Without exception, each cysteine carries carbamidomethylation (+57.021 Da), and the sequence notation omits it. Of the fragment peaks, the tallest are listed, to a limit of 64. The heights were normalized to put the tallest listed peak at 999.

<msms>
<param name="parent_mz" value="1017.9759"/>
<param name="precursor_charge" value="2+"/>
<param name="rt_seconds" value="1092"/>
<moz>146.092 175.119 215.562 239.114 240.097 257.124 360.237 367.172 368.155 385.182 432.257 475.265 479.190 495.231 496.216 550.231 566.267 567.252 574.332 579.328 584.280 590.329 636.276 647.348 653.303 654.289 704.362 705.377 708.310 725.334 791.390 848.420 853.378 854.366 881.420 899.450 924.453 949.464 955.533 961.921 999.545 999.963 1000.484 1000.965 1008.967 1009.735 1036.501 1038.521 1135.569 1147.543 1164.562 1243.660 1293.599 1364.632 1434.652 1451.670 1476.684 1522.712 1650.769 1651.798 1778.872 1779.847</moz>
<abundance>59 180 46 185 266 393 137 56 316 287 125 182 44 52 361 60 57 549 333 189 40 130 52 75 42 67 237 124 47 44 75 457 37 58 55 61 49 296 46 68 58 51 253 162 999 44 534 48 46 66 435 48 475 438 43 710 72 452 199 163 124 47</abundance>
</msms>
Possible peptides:
#1 QQQQASAEQSTGSGGGTGSIR (almost certain, 99%)
Mods: none
Formula: C78H131N29O35
Precursor mass error: +0.5 ppm
Fragment ions: y1 at 175.119 | b2-18 at 239.114 | b2-17 at 240.097 | b2 at 257.124 | b3-18 at 367.172 | b3-17 at 368.155 | b3 at 385.182 | y4 at 432.257 | b4-18 at 495.231 | b4-17 at 496.216 | b5-18 at 566.267 | b5-17 at 567.252 | b5 at 584.280 | y6 at 590.329 | y7 at 647.348 | b6-18 at 653.303 | b6-17 at 654.289 | y8 at 704.362 | y9 at 791.390 | y10 at 848.420 | b8-18 at 853.378 | b8-17 at 854.366 | y11 at 949.464 | precursor-18^2 at 1008.967 | y12 at 1036.501 | y13-17 at 1147.543 | y13 at 1164.562 | y14 at 1293.599 | y15 at 1364.632 | y16-17 at 1434.652 | y16 at 1451.670 | y17 at 1522.712 | y18 at 1650.769

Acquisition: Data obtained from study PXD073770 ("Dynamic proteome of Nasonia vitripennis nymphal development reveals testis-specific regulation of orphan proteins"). Origin (species): Nasonia vitripennis. Enzymatic digestion was performed using trypsin. Acquisition was done on Q Exactive HF.